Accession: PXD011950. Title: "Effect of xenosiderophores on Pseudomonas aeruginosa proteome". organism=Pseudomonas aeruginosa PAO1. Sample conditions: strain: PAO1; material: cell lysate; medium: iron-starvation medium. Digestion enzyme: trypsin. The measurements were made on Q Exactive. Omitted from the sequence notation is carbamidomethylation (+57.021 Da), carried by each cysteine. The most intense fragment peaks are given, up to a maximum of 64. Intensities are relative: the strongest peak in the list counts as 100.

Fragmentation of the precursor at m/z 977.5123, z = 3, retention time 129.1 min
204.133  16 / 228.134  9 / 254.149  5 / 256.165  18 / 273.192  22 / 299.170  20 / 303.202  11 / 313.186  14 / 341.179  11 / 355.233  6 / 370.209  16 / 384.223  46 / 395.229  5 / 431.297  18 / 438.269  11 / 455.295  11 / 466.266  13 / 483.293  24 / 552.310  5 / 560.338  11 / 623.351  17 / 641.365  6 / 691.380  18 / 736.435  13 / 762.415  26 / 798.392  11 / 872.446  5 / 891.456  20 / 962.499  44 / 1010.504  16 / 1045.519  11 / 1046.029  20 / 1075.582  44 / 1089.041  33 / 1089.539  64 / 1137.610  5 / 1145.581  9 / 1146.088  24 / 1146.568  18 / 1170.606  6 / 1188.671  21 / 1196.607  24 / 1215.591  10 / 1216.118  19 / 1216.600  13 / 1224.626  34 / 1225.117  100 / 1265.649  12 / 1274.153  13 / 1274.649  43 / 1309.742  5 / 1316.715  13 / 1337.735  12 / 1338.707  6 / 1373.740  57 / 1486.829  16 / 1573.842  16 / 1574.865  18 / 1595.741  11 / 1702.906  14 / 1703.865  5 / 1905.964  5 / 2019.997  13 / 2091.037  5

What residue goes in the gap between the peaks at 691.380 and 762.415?
Observed difference: 71.035. Matching residue: alanine (A). Residue mass: 71.037.

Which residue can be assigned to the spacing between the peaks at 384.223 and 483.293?
The spacing comes out at 99.070. That corresponds to valine (V), residue mass 99.068.

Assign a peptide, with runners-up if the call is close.
AIAQVGTISANSDESIGQIIAEAMEKVGK (high, 99%)

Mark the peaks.
y2 at 204.133, internal-QV at 228.134, b3 at 256.165, internal-AQV at 299.170, y3 at 303.202, internal-IAQ at 313.186, internal-QII at 355.233, b4 at 384.223, y4 at 431.297, a5 at 455.295, b5-NH3 at 466.266, b5 at 483.293, y5 at 560.338, b7-H2O at 623.351, b7 at 641.365, y6 at 691.380, b8-H2O at 736.435, y7 at 762.415, y8 at 891.456, y9 at 962.499, y20 2+ at 1045.519, y20 2+ isotope at 1046.029, y10 at 1075.582, y21 2+ at 1089.041, y21 2+ isotope at 1089.539, y22 2+ at 1145.581, y22 2+ isotope at 1146.088, y11 at 1188.671, y24-NH3 2+ at 1216.118, y24 2+ at 1224.626, y25-NH3 2+ at 1265.649, y25 2+ at 1274.153, y12 at 1316.715, y13 at 1373.740, y14 at 1486.829, y15 at 1573.842, y16 at 1702.906

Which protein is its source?
Chaperonin GroEL (groEL, P30718), residues 143 to 171.

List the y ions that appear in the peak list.
y2, y3, y4, y5, y6, y7, y8, y9, y10, y11, y12, y13, y14, y15, y16, y20, y21, y22, y24 and y25.

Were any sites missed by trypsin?
Missed after K26; count 1.

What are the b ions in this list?
b3, b4, b5 and b7.